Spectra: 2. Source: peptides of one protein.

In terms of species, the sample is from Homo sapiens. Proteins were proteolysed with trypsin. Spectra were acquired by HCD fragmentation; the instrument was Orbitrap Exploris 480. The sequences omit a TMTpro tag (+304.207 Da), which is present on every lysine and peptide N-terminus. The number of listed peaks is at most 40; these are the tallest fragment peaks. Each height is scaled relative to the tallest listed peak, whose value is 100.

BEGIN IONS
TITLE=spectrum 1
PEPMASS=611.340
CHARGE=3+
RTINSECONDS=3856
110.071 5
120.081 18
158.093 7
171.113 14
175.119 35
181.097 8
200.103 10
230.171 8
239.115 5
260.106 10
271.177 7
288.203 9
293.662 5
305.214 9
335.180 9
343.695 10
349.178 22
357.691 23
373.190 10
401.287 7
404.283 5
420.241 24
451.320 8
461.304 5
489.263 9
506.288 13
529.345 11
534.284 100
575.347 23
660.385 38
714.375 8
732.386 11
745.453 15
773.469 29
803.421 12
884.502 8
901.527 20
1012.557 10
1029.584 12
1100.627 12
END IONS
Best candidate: DNPTAQQIMQLLR - 99%
Peak assignments: 175.119: y1+, 288.203: y2+, 401.287: y3+, 529.345: y4+, 660.385: y5+, 773.469: y6+, 901.527: y7+, 1029.584: y8+, 1100.627: y9+, 420.241: b1+, 534.284: b2+, 732.386: b4+, 803.421: b5+, 158.093: y1-NH3+, 271.177: y2-NH3+, 884.502: y7-NH3+, 1012.557: y8-NH3+, 714.375: b4-H2O+, 506.288: a2+, 200.103: int(AQ), 260.106: int(MQ), 373.190: int(QIM), 305.214: cleaved tag

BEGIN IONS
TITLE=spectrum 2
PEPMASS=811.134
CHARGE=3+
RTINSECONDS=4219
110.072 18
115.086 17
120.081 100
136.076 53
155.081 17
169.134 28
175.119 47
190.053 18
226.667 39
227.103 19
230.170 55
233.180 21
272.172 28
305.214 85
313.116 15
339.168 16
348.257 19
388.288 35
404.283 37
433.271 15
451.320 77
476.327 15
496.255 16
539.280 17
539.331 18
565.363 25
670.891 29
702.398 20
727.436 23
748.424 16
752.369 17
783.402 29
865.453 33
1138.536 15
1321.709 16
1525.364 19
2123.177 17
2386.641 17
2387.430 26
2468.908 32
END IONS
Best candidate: KLEMTELLLQQFSSR - 99%
Peak assignments: 175.119: y1+, 496.255: y4+, 752.369: y6+, 865.453: y7+, 1321.709: y11+, 670.891: b6++, 727.436: b7++, 120.081: immonium F, 305.214: cleaved tag

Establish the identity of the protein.
Golgin subfamily A member 2 (GOLGA2, Q08379).

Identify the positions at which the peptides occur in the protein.
KLEMTELLLQQFSSR (341-355), DNPTAQQIMQLLR (956-968).

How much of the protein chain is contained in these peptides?
3% coverage, from 28 of 1002 residues.